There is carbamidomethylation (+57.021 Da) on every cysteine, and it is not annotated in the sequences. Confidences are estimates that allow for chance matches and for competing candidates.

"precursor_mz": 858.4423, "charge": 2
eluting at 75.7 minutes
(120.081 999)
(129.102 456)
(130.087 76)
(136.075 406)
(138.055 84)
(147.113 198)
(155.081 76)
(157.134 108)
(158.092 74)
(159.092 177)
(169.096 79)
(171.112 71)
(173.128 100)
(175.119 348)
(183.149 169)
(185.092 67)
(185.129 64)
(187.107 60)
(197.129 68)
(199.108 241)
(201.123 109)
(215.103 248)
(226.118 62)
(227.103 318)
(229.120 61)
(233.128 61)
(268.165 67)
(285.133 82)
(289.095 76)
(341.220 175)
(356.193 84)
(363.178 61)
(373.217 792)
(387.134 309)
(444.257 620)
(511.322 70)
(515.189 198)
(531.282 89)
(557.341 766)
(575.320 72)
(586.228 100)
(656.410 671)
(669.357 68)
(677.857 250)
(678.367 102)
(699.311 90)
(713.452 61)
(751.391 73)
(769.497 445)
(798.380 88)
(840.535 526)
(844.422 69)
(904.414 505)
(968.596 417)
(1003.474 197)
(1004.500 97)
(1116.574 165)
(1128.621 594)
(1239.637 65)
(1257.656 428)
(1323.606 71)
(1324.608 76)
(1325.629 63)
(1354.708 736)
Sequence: VDFPECQALVLAPTR [high, 99%]
Theoretical neutral mass: 1714.8712 Da | Backbone bonds with an ion: 12 of 14 | Order not fixed by the main ion series: V1-D2, P13-T14
Assignments:
F immonium	120.081
int AL-CO	157.134
y1-NH3	158.092
int AP	169.096
int PT-CO	171.112
y1	175.119
int AL	185.129
a2	187.107
int PT	199.108
b2	215.103
int PE	227.103
int CQ	289.095
y3-NH3	356.193
y3	373.217
int PEC	387.134
y4	444.257
int PECQ	515.189
y5	557.341
int PECQA	586.228
y6	656.410
y12-NH3^2	669.357
y12^2	677.857
int PECQAL	699.311
y13^2	751.391
y7	769.497
y8	840.535
y9	968.596
y10	1128.621
y11-H2O	1239.637
y11	1257.656
y12	1354.708

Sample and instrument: Origin (species): Dreissena polymorpha. Digestion of the proteins employed trypsin. The mass spectrometer was Q Exactive HF.